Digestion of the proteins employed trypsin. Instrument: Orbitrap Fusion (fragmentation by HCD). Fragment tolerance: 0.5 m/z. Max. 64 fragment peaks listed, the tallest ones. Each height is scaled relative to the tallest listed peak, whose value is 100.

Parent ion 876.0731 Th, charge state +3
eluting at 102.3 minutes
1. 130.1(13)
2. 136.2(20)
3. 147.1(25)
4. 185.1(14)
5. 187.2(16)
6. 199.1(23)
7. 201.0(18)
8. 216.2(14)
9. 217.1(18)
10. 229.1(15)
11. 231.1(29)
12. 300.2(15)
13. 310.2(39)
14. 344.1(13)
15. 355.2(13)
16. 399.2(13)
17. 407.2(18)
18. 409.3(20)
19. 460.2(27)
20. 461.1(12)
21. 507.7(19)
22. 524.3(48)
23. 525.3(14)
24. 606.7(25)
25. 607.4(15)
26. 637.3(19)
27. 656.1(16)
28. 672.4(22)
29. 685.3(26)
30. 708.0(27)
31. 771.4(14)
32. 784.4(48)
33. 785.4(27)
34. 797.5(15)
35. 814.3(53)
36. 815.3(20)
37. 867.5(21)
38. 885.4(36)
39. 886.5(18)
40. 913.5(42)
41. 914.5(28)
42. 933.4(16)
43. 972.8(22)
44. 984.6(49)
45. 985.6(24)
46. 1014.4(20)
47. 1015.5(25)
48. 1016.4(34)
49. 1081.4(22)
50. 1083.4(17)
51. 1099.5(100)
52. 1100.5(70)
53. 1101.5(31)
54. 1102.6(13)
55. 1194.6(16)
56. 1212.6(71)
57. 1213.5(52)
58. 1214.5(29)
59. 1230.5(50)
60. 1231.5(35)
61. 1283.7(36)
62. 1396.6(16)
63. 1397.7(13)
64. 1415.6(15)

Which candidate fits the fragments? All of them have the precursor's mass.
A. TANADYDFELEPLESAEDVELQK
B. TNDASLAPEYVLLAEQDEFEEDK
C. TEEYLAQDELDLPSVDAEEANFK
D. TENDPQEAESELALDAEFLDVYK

D, peptide TENDPQEAESELALDAEFLDVYK. In terms of matched b and y ions, the counts are 1 for A, 2 for B, 2 for C and 21 for D.

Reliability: very high, 99%
Assigned peaks:
| m/z | ion |
|---|---|
| 130.1 | y1-NH3 |
| 136.2 | immonium Y |
| 147.1 | y1 |
| 231.1 | b2 |
| 310.2 | y2 |
| 409.3 | y3 |
| 460.2 | b4 |
| 524.3 | y4 |
| 525.3 | y4+i |
| 637.3 | y5 |
| 672.4 | b12^2 |
| 685.3 | b6 |
| 708.0 | b13^2 |
| 784.4 | y6 |
| 785.4 | y6+i |
| 814.3 | b7 |
| 815.3 | b7+i |
| 885.4 | b8 |
| 886.5 | b8+i |
| 913.5 | y7 |
| 914.5 | y7+i |
| 984.6 | y8 |
| 985.6 | y8+i |
| 1014.4 | b9 |
| 1083.4 | b10-H2O |
| 1099.5 | y9 |
| 1100.5 | y9+i |
| 1194.6 | y10-H2O |
| 1212.6 | y10 |
| 1213.5 | y10+i |
| 1230.5 | b11 |
| 1231.5 | b11+i |
| 1283.7 | y11 |
| 1396.6 | b13-H2O or y12 |